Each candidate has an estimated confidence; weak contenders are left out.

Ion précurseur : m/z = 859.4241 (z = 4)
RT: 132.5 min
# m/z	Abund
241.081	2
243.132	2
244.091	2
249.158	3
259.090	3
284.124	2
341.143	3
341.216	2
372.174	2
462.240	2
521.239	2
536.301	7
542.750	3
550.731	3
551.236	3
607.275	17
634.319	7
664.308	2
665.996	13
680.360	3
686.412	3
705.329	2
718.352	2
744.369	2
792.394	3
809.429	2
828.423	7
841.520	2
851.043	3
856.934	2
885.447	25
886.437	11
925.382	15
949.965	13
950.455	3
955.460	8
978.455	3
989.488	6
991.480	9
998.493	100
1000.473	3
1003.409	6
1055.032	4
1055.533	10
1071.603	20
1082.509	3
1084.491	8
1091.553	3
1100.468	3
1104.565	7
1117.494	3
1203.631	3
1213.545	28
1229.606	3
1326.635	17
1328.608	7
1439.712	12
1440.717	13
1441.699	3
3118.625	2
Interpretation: LPHNATTGYEELLPEGGPAEATDGSGALQGGLRR
Reliability: probable
Other candidates: n/a
Chemical formula: C146H232N44O52
Calculated mass: 3433.6862 Da
Explained intensity: 73%
Cleavages seen: 15 of 33
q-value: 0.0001
Order not fixed by the main ion series: L1-N4, A5-T6, T7-G8, P18-A19, E20-D23, G24-L28, Q29-R34
Ion assignments: 241.08: internal EE-H2O, 243.13: internal EL, 244.09: internal EGG, 259.09: internal EE, 284.12: internal PEG, 341.14: internal PEGG, 372.17: internal EEL, 462.24: b4, 536.30: y11++, 542.75: b10++, 607.28: b11++, 634.32: b6, 666.00: y21+++, 686.41: y6, 718.35: b7-NH3, 744.37: y15++, 792.39: b8, 828.42: y17++, 856.93: y18++, 885.45: y19++, 949.97: y20++, 955.46: b9, 989.49: y21-H2O++, 998.49: y21++, 1055.03: y22++, 1071.60: y11, 1084.49: b10, 1213.55: b11, 1326.64: b12, 1439.71: b13, 1440.72: b13 isotope

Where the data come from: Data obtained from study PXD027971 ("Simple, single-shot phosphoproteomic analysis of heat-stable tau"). The study covers Macaca mulatta and Rattus norvegicus. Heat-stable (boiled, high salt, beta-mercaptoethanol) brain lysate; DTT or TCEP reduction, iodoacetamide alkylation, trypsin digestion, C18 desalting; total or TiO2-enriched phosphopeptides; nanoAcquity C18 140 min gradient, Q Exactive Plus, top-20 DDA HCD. Sample conditions: material: dorsolateral prefrontal cortex; time: 15.5 years of age; age group: young; extract: heat-stable fraction, total lysate (unenriched). Protease: trypsin.